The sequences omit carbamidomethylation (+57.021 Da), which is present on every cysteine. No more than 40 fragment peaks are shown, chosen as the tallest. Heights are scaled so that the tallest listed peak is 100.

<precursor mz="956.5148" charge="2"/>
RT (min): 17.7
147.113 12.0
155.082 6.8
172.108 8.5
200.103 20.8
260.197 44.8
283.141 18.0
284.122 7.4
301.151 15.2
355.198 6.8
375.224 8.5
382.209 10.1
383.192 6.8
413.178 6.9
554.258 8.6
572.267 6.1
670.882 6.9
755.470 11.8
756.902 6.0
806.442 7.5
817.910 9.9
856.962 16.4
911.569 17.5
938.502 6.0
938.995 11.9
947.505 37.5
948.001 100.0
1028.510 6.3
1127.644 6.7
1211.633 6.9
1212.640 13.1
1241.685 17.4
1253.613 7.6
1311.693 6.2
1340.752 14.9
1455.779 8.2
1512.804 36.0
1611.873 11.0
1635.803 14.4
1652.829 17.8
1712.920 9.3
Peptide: QATVGDVNTDRPGLLDLK
Estimated confidence: very high, 99%
Calculated mass: 1911.0062 Da
Backbone bonds with an ion: 12 of 17
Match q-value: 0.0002
Organism: Mus musculus
Measured neutral mass: 1911.015 Da
Order not fixed by the main ion series: Q1-A2, T9-D10, P12-L15
Identified fragments: precursor-NH3^2+ (948.00), y2 (260.20), precursor-H2O^2+ (947.51), y14 (1512.80), b2 (200.10), b3-H2O (283.14), b16 (1652.83), y8 (911.57), y11 (1241.69), y16^2+ (856.96), b3 (301.15), y12 (1340.75), b16-NH3 (1635.80), y1 (147.11), y7 (755.47), y15 (1611.87), b4-H2O (382.21), b16-H2O^2+ (817.91), y16 (1712.92), b6-H2O (554.26), y3 (375.22), a2 (172.11), y13 (1455.78), y15^2+ (806.44), b3-NH3 (284.12), y12^2+ (670.88), b4-NH3 (383.19), int PG (155.08), y10 (1127.64), b6 (572.27), y14^2+ (756.90)

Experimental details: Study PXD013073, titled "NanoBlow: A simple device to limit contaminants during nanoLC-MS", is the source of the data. Sample source (organism): Mus musculus. The sample: material: brain tryptic digest; dose: 500 ng peptide injected. Enzyme used for proteolysis: trypsin. Mass spectrometer: Q Exactive. Fragmentation method: HCD.